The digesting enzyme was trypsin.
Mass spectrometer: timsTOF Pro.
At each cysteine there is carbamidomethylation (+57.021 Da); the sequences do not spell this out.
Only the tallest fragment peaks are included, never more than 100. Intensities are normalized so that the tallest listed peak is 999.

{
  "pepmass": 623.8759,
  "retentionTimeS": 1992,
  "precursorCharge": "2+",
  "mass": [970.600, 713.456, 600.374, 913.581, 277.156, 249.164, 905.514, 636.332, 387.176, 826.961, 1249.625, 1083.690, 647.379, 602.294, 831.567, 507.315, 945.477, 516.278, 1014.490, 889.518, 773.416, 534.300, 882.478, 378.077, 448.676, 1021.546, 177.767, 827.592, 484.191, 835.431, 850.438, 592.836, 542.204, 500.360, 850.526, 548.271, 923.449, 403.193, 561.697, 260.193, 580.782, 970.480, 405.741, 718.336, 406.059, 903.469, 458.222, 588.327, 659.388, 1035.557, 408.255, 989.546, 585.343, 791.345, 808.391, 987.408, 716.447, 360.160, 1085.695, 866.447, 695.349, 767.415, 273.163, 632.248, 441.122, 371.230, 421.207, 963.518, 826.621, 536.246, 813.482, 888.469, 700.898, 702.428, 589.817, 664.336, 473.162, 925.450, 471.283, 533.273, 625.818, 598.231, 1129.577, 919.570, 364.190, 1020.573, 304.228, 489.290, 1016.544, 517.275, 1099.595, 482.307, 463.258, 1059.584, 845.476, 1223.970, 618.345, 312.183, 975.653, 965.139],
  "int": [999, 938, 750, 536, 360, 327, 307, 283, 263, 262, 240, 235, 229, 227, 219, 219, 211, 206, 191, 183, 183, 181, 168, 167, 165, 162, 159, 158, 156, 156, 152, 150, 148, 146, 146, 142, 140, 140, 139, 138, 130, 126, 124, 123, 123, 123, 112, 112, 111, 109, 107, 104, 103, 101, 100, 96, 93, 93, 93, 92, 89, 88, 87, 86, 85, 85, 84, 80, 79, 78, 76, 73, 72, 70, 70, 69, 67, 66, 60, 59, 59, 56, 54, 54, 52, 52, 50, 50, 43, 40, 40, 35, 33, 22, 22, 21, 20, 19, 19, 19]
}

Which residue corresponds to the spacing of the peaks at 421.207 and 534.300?
Observed 113.093, residue mass 113.084, matched to leucine or isoleucine (L/I).

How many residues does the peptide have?
Its length is 12 residues.

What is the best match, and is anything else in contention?
YLGSLLGPSVLK (99%)

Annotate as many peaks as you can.
249.164 a2; 260.193 y2; 277.156 b2; 371.230 internal-LGSL; 403.193 b4-H2O; 421.207 b4; 516.278 b5-H2O; 534.300 b5; 600.374 y6; 647.379 b6; 713.456 y7; 888.469 b9; 913.581 y9; 970.600 y10; 1083.690 y11